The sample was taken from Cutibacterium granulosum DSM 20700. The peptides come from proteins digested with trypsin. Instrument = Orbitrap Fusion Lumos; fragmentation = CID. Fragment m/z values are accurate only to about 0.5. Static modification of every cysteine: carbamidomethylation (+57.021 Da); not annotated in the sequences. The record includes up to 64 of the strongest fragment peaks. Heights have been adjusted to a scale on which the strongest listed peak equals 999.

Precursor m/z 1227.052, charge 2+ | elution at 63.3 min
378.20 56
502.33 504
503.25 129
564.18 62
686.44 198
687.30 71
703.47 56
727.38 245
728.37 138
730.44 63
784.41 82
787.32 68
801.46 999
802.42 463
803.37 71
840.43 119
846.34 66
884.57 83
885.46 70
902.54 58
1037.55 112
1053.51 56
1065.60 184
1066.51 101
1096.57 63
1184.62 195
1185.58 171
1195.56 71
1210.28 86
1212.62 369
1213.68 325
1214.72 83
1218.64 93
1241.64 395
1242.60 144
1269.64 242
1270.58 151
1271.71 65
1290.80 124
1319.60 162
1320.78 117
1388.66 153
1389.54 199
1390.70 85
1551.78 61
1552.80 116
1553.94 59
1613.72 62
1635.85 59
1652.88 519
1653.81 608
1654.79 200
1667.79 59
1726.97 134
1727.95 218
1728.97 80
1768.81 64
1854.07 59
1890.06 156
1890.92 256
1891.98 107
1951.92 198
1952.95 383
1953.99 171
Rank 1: RMVDALDTYFGPCSLYGECAK
Reliability: 99%
Mods: only the fixed ones | Molecular formula: C106H161N27O34S3 | Theoretical neutral mass: 2452.0861 Da | Explained intensity: 70% | Bond coverage: 11 of 20 | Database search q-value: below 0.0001 | Neutral mass: 2452.089 Da | Order not shown by the fragments: R1-D4, A5-L6, P12-S14, G17-E18, C19-K21
Marked peaks: 378.20 [y3] | 564.18 [y5] | 727.38 [y6] | 840.43 [y7] | 1184.62 [y10] | 1241.64 [y11] | 1388.66 [y12] | 1551.78 [y13] | 1652.88 [y14] | 1951.92 [y17] | 502.33 [b4] | 686.44 [b6] | 801.46 [b7] | 902.54 [b8] | 1065.60 [b9] | 1212.62 [b10] | 1269.64 [b11] | 1613.72 [b14] | 1726.97 [b15] | 1890.06 [b16] | 1635.85 [y14-17] | 784.41 [b7-17] | 1195.56 [b10-17] | 1037.55 [a9] | 884.57 [b8-18 or y15^2] | 503.25 [b4 13C] | 687.30 [b6 13C] | 728.37 [y6 13C] | 802.42 [b7 13C] | 1066.51 [b9 13C] | 1185.58 [y10 13C] | 1213.68 [b10 13C] | 1242.60 [y11 13C] | 1270.58 [b11 13C] | 1653.81 [y14 13C]